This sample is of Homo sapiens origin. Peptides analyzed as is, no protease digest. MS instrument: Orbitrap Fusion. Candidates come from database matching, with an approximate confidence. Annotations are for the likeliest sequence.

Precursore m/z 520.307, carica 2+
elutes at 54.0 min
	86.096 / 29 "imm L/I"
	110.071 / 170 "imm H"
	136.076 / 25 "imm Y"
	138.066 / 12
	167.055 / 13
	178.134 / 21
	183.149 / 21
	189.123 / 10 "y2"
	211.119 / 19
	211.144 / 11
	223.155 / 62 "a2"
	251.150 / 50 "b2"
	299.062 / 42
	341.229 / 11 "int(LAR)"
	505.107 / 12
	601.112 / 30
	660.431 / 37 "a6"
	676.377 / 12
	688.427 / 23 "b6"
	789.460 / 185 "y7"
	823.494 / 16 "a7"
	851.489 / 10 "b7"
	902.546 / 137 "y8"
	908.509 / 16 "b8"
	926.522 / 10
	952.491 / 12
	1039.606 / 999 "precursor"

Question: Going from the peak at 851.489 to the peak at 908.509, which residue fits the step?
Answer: A gap of 57.020 fits glycine (G), residue mass 57.021.

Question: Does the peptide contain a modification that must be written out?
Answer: No reportable modification.

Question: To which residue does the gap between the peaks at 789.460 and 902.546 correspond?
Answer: Here the gap is 113.086, a match for leucine or isoleucine (L/I) with its residue mass of 113.084.

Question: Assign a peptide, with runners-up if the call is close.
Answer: HLARPIYGL
Match probability: 99%

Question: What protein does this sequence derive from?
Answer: Zinc finger transcription factor Trps1 (TRPS1, Q9UHF7), residues 837 to 845.